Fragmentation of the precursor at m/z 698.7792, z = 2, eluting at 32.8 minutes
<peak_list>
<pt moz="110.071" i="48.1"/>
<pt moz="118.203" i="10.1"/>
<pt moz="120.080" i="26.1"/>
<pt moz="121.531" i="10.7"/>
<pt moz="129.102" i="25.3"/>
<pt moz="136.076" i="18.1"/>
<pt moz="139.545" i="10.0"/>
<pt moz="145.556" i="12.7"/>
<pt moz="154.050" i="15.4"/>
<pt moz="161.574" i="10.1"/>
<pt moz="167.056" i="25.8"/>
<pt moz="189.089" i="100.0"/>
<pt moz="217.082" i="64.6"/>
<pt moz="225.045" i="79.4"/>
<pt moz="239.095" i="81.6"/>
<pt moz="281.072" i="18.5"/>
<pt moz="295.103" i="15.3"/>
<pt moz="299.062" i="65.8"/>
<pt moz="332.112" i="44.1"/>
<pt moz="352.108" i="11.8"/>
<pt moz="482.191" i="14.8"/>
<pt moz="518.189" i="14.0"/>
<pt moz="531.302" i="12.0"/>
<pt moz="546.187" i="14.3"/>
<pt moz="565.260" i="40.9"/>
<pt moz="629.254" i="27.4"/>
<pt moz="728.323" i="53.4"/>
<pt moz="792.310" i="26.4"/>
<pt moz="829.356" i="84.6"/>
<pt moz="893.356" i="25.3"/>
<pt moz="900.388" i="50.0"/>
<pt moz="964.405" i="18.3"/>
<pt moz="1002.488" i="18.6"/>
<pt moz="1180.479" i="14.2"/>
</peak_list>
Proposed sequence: SEDTATYFC[Carbamidomethyl]M[Oxidation]R (0.99)
PTMs: carbamidomethylation on C9 and oxidation on M10
Matched intensity: 43%
Cleavages seen: 7 of 10
Precursor neutral mass: 1395.544 Da
Peaks accounted for: 120.080 -> Imm-F, 136.076 -> Imm-Y, 189.089 -> a2, 217.082 -> b2, 332.112 -> b3, 482.191 -> y3, 565.260 -> y4-CH4SO, 629.254 -> y4, 728.323 -> y5-CH4SO, 792.310 -> y5, 893.356 -> y6, 964.405 -> y7, 1180.479 -> y9

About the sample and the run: The sample was prepared from Mus musculus. Exosomes isolated from mouse plasma; proteomic LC-MS/MS on a Q Exactive. Sample conditions: material: plasma-derived exosomes; treatment: macrophage depletion. Digestion protease: trypsin. Instrument of acquisition: Q Exactive.